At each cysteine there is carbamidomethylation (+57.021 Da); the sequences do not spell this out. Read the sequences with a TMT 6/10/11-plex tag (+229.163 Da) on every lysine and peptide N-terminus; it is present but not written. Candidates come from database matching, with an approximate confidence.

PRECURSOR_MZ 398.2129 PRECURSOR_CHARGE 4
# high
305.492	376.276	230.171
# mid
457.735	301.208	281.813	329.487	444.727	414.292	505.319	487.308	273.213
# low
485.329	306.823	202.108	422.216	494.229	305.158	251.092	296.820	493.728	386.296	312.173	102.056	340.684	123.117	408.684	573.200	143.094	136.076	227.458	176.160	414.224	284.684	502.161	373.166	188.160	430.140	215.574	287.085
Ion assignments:
376.276: y1 +K
505.319: y2 +E
301.208: b1 +A
414.292: b2 +L
485.329: b3 +A
487.308: y2-18
273.213: a1
386.296: a2
102.056: imm E
136.076: imm Y
230.171: tag ion
Assignment: ALAAGGYDVEK with a calcium ion in place of two protons (+37.947 Da) (unlocalised)
Assignment confidence: strong
Competing matches: none

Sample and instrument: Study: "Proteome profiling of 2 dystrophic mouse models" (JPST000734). Species: Mus musculus. Recorded for this sample: strain: C57BL/6 background; material: tibialis anterior muscle; health: mixed: healthy and Duchenne muscular dystrophy models; time: 80 weeks of age; multiplexed genotypes: wild type, mdx, mdx52 (3 mice each); fraction: IEF fraction 48. The proteins had been digested by trypsin. Spectra were recorded on Q Exactive using HCD fragmentation.